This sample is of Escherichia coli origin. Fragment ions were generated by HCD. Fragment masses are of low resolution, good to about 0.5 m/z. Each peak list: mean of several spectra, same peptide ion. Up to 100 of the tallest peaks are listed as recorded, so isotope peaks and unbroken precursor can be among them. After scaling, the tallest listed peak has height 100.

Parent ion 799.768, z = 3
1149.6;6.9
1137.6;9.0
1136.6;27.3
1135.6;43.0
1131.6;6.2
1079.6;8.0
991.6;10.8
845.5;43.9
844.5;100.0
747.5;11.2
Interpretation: FKL(+6.02)PAWPTTTIGSFPQTTEIR (90%)
Modifications: a heavy SILAC label on L3
Theoretical neutral mass: 2396.2836 Da
Matched intensity: 94%
Cleavages seen: 5 of 20
From protein: 5-methyltetrahydropteroyltriglutamate--homocysteine methyltransferase (metE, P25665)
Protein positions: 421-441
Taxon: Escherichia coli
Fragment assignments: y6+ (747.5); y7+ (844.5); y8+ (991.6); y10+ (1135.6); b10+ (1149.6); b10-H2O+ (1131.6); y7+ isotope (845.5); y10+ isotope (1136.6)